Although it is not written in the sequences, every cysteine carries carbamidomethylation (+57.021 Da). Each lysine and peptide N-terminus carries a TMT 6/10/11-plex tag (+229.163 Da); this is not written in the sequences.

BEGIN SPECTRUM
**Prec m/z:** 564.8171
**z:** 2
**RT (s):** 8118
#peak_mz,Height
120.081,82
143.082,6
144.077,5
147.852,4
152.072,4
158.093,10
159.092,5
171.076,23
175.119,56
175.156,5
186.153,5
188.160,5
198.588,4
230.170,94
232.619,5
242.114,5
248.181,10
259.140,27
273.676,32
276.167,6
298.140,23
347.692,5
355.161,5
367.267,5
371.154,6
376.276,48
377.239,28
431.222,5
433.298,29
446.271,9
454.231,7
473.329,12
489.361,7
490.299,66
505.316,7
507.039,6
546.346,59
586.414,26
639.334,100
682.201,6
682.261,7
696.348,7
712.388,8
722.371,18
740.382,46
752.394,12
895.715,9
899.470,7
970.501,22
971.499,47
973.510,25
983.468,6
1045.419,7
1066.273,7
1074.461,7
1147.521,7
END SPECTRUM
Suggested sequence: FFDTITR
Probability correct: 95%
Close rivals: nothing close
Mods: only the fixed ones | Formula: C50[13C]4H82N11[15N]O14 | Bond coverage: 5 of 6 | Source protein: Nuclear exosome regulator NRDE2 (NRDE2, Q9H7Z3) | Position in protein: 1020-1026 | Organism: Homo sapiens | Order taken from the database: F2-D3
Peak identities: 175.119 = y1; 276.167 = y2; 490.299 = y4; 752.394 = y6; 377.239 = b1; 639.334 = b3; 740.382 = b4; 158.093 = y1-NH3; 259.140 = y2-NH3; 722.371 = b4-H2O; 712.388 = a4; 120.081 = imm F; 230.170 = cleaved tag

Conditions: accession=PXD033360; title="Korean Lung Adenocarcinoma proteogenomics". The sample was obtained from Homo sapiens. Cleaved with trypsin. Precursors were fragmented using HCD; instrument: Q Exactive.